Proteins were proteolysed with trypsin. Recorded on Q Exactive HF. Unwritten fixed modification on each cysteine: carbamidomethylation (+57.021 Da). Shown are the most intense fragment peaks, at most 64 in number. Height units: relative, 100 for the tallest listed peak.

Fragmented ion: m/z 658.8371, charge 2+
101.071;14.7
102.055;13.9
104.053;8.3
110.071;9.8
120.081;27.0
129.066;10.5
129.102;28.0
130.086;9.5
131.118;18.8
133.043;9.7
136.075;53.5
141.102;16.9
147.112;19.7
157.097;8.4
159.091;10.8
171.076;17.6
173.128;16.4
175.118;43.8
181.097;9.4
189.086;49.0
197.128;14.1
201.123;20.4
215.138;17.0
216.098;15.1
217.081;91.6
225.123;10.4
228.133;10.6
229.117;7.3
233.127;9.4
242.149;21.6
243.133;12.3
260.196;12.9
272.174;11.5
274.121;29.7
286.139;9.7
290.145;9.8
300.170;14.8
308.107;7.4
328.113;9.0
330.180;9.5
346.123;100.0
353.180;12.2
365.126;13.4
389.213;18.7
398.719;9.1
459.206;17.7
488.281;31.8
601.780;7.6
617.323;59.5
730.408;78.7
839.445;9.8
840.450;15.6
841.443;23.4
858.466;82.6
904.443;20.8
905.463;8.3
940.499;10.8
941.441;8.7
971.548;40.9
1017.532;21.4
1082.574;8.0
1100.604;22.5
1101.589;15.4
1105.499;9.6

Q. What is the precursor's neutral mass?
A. Evaluating 2 × (m/z − 1.00728) gives 1315.660 Da.

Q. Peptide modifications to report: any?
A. No reportable modification.

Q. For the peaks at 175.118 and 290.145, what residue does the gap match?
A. Gap of 115.027 observed, consistent with residue mass 115.027 for aspartate (D).

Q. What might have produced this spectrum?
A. SEEIQIEVVDR (prob. 99%)

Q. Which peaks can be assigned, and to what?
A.
* 101.071 = imm(Q)
* 102.055 = imm(E)
* 175.118 = y1
* 189.086 = a2
* 201.123 = internal EV-CO
* 215.138 = internal EI-CO
* 217.081 = b2
* 225.123 = internal EI-H2O
* 229.117 = internal EV
* 242.149 = internal IQ
* 243.133 = internal EI
* 290.145 = y2
* 328.113 = b3-H2O
* 346.123 = b3
* 389.213 = y3
* 459.206 = b4
* 488.281 = y4
* 617.323 = y5
* 730.408 = y6
* 840.450 = y7-H2O
* 841.443 = y7-NH3
* 858.466 = y7
* 971.548 = y8
* 1082.574 = y9-H2O

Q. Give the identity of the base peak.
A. m/z 346.123: b3, the first 3 residues (SEE), charge 1+.

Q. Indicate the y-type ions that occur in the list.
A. y1, y2, y3, y4, y5, y6, y7 and y8.

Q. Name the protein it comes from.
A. Flotillin-2a-like (LOC116288931, A0A6P8H8U5, Actinia tenebrosa), residues 254 to 264.